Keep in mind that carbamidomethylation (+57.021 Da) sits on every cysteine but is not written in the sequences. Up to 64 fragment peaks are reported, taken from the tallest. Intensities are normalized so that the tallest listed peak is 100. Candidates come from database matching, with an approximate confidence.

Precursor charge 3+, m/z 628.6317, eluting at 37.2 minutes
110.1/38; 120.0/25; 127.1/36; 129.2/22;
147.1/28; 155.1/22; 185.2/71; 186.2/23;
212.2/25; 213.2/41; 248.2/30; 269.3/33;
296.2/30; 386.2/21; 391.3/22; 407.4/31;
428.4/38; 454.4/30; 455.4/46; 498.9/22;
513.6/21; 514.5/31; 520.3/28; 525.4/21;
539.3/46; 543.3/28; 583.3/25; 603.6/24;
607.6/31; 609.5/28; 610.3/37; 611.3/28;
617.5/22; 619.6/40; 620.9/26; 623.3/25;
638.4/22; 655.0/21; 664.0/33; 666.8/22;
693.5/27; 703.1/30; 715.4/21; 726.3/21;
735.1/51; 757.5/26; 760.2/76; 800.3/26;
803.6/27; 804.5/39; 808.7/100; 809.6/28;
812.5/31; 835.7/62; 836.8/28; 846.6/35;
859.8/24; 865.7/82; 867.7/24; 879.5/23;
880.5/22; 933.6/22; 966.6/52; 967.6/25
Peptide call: GPGGPPGNHFGPPGDDVGPR
ID confidence: very strong
Modifications: none
Formula: C82H118N26O26
Cleavages seen: 10 of 19
Species: Toxoplasma gondii
Precursor neutral mass: 1882.873 Da
Order not fixed by the main ion series: G1-P2, P6-G7, N8-F10, G11-P12, G14-D15, V17-R20
Fragment matches:
110.1/38 [imm(H)]; 120.0/25 [imm(F)]; 127.1/36 [a2]; 129.2/22 [?];
147.1/28 [?]; 155.1/22 [b2]; 185.2/71 [?]; 186.2/23 [?];
212.2/25 [b3]; 213.2/41 [?]; 248.2/30 [?]; 269.3/33 [b4];
296.2/30 [?]; 386.2/21 [?]; 391.3/22 [?]; 407.4/31 [?];
428.4/38 [y4]; 454.4/30 [?]; 455.4/46 [?]; 498.9/22 [?];
513.6/21 [?]; 514.5/31 [?]; 520.3/28 [b7]; 525.4/21 [y5-H2O];
539.3/46 [?]; 543.3/28 [y5]; 583.3/25 [?]; 603.6/24 [?];
607.6/31 [?]; 609.5/28 [?]; 610.3/37 [?]; 611.3/28 [?];
617.5/22 [?]; 619.6/40 [?]; 620.9/26 [?]; 623.3/25 [?];
638.4/22 [?]; 655.0/21 [?]; 664.0/33 [?]; 666.8/22 [?];
693.5/27 [?]; 703.1/30 [?]; 715.4/21 [y7]; 726.3/21 [?];
735.1/51 [?]; 757.5/26 [?]; 760.2/76 [y15 2+]; 800.3/26 [?];
803.6/27 [?]; 804.5/39 [?]; 808.7/100 [y16 2+]; 809.6/28 [?];
812.5/31 [y8]; 835.7/62 [?]; 836.8/28 [?]; 846.6/35 [?];
859.8/24 [?]; 865.7/82 [y18 2+]; 867.7/24 [?]; 879.5/23 [?];
880.5/22 [?]; 933.6/22 [?]; 966.6/52 [y10]; 967.6/25 [y10 isotope]

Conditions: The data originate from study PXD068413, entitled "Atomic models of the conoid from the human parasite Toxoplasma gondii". The origin of the sample is Toxoplasma gondii. The peptides come from proteins digested with trypsin. Spectra from Orbitrap Eclipse. The fragment scans are low resolution (about ±0.5 m/z).